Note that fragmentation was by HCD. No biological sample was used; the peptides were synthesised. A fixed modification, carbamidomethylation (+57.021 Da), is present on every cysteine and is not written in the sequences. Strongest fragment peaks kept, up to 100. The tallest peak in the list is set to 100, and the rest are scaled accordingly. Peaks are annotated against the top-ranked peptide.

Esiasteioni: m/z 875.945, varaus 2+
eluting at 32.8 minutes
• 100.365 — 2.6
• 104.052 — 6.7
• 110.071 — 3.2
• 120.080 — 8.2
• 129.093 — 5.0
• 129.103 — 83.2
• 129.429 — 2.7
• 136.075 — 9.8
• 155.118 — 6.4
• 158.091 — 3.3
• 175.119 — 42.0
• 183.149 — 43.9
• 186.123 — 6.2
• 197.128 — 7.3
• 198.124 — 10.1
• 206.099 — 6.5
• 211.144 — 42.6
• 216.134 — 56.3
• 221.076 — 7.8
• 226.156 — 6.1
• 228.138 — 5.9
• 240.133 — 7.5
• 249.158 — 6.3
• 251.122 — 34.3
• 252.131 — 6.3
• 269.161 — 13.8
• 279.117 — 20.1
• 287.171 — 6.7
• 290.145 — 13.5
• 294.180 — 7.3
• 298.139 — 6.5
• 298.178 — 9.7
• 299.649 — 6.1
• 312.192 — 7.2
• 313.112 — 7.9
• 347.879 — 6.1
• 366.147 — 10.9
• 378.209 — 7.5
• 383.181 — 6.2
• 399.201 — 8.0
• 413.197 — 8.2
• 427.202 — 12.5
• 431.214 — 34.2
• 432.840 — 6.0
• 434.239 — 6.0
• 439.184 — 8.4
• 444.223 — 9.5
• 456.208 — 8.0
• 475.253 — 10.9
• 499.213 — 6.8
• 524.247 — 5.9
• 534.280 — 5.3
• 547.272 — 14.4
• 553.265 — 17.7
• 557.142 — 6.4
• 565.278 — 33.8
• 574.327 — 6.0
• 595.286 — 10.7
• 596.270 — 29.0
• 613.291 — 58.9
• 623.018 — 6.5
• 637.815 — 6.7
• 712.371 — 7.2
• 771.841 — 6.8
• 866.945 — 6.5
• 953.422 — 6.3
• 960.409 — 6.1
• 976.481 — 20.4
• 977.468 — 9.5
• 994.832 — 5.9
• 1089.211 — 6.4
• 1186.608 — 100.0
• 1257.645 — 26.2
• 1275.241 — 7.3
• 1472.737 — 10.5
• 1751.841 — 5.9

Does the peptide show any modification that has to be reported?
No modifications to list.

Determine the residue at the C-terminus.
R = arginine.

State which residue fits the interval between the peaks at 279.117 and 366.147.
Delta = 87.030; match: serine (S) (residue mass 87.032).

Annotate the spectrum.
y1 175.119 | y2 290.145 | y5 613.291 | y6 712.371 | y8 976.481 | y10 1186.608 | y11 1257.645 | b2 279.117 | b3 366.147 | b5 565.278 | y1-NH3 158.091 | y4-NH3 499.213 | y5-H2O 595.286 | y5-NH3 596.270 | b5-H2O 547.272 | a2 251.122 | p-H2O(2+) 866.945 | internal-PI-CO 183.149 | internal-VP 197.128 | internal-SK-H2O 198.124 | internal-PI 211.144 | internal-SK 216.134 | internal-SKA-H2O 269.161 | internal-SKA 287.171 | internal-VPP 294.180 | internal-PIT 312.192 | internal-FSKA 434.239 | internal-PPED 439.184 | internal-PITY 475.253 | immonium M 104.052 | immonium F 120.080 | immonium Y 136.075

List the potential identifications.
{"MFSKAPITYVPPEDR": "99%"}